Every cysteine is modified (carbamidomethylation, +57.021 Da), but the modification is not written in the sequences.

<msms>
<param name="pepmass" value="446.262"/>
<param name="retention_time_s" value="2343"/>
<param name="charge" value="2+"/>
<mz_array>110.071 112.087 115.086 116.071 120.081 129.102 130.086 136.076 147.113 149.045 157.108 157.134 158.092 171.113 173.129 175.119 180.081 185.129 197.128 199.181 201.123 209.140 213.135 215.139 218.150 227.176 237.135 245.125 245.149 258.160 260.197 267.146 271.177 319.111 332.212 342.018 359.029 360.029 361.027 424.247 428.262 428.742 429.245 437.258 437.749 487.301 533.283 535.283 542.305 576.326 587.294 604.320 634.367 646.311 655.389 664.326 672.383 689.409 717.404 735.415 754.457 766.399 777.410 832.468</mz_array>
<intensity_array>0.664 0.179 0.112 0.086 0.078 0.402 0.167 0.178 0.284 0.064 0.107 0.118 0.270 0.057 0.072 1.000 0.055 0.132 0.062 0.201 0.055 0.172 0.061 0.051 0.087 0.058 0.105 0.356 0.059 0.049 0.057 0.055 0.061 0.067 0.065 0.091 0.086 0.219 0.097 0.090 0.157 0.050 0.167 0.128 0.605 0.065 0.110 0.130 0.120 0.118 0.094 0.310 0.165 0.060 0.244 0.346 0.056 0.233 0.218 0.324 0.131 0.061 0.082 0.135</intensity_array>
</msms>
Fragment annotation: 175.119 is y1 +R, 487.301 is y4 +QAL, 634.367 is y5 +F, 735.415 is y6 +T, 258.160 is b2 +RT, 533.283 is b4 +FQ, 267.146 is b4²⁺, 604.320 is b5 +A, 717.404 is b6 +L, 157.108 is y1-H2O, 158.092 is y1-NH3, 271.177 is y2-NH3, 587.294 is b5-NH3, 576.326 is a5, 689.409 is a6, 437.258 is precursor-H2O²⁺, 437.749 is precursor-NH3²⁺, 112.087 is imm R-NH3, 120.081 is imm F
Best candidate: RTFQALR 99%
Explained intensity: 40%
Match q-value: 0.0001
Protein: Ribosomal RNA small subunit methyltransferase H (rsmH, A0A857DL99)
Location: 204-210
Measured neutral mass: 890.509 Da

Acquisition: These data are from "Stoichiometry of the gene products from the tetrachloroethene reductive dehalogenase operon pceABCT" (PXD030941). Origin (species): Dehalobacter restrictus. Enzyme used for proteolysis: trypsin. MS2 spectra: HCD, acquired on Orbitrap Exploris 480.